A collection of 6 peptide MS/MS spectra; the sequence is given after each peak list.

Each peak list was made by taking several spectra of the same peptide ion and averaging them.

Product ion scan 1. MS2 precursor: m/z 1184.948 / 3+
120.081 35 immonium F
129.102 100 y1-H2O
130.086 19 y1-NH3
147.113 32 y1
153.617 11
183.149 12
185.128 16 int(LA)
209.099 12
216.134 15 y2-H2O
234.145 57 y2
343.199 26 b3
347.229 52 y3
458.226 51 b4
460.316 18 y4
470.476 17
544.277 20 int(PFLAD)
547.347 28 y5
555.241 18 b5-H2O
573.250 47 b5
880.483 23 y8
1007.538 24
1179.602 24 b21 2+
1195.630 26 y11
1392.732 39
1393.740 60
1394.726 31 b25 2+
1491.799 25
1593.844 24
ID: KVDDN[+0.9840]TVQFVLTRPEAPFLADLAMDFASILSK
Match probability: 90%
Calculated mass: 3551.8222 Da

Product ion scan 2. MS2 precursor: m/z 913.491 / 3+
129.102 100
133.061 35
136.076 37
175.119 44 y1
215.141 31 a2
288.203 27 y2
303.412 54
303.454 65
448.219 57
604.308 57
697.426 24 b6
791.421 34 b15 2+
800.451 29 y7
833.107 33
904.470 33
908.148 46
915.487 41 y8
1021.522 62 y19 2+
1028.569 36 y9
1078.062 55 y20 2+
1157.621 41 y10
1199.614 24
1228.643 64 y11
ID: LEVNKLGEELDAAKAELDALQAEIR
Match probability: 90%
Calculated mass: 2737.4498 Da

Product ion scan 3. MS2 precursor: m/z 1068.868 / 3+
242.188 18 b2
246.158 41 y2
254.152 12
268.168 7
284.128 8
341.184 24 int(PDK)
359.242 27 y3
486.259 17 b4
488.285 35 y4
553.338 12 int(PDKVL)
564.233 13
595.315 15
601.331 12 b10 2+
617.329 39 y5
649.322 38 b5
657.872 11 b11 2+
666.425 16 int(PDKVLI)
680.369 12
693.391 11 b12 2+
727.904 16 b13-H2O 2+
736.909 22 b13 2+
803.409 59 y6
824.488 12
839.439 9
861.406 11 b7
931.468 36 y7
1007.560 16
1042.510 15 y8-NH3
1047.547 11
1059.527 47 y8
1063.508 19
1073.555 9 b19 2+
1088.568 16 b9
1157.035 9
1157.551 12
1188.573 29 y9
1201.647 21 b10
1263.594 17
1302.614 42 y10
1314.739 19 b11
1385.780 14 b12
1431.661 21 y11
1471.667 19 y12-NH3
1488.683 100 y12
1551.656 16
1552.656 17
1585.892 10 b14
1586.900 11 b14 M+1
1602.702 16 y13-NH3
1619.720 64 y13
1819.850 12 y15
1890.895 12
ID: LKEDYPDKVLIASIMGENEQQWEELAR
Match probability: 99%
Calculated mass: 3203.5809 Da

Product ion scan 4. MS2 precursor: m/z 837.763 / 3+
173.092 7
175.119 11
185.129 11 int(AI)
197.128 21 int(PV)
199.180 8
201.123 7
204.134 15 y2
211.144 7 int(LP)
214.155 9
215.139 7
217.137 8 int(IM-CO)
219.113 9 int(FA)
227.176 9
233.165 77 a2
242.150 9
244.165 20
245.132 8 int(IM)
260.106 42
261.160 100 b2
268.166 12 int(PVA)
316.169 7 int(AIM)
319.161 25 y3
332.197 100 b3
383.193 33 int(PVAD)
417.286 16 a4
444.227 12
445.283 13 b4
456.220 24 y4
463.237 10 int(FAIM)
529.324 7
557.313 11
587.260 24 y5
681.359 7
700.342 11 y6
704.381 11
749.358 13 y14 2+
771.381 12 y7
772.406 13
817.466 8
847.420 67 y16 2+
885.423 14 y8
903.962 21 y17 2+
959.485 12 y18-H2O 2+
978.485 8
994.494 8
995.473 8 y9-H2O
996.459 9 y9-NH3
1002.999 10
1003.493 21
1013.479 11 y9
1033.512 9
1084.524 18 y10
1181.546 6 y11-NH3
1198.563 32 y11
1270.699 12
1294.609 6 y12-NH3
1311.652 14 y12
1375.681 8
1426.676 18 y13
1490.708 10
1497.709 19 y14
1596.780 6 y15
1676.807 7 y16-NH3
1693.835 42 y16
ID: LFAIMQ[+0.9840]LPVADINAQNAIMHDGK
Match probability: 99%
Calculated mass: 2510.2662 Da

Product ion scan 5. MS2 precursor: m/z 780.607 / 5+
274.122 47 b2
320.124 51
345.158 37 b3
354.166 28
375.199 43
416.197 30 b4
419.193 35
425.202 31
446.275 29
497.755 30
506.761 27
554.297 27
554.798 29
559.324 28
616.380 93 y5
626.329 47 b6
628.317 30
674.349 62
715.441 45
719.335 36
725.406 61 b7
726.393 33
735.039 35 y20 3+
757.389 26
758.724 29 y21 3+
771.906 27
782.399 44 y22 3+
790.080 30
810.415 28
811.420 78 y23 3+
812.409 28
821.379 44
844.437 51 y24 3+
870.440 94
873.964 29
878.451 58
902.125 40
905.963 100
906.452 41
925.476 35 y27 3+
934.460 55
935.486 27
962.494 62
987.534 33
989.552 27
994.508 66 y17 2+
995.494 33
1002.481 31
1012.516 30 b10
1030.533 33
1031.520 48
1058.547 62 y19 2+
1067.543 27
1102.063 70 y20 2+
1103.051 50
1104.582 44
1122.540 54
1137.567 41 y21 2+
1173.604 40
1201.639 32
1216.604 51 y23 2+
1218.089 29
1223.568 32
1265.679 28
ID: LC[+57.0215]AAPLVEGTLAATVSAASGADIDKVIFDAM[+15.9949]HALEAKR
Match probability: 90%
Calculated mass: 3897.9969 Da

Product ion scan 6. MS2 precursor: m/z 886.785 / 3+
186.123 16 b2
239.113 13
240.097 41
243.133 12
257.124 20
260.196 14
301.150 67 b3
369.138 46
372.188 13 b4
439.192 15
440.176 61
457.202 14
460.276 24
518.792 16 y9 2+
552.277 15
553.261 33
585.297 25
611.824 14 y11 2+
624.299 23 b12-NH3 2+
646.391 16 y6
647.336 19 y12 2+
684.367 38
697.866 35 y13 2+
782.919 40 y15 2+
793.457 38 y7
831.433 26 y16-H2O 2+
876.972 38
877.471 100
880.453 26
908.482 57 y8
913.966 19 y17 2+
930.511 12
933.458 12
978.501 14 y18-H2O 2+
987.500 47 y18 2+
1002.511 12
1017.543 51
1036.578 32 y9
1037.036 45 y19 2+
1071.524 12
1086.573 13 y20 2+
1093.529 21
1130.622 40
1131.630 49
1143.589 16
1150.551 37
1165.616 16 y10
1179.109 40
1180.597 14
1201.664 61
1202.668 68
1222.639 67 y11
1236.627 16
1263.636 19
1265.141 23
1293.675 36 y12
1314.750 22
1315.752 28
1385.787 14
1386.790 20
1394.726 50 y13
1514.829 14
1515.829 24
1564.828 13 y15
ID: KGN[+0.9840]AN[+0.9840]VVFFDGITAGEKDFSTLVAR
Match probability: 99%
Calculated mass: 2657.3337 Da

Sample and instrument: The origin of the sample is Escherichia coli. Ion dissociation was performed by HCD.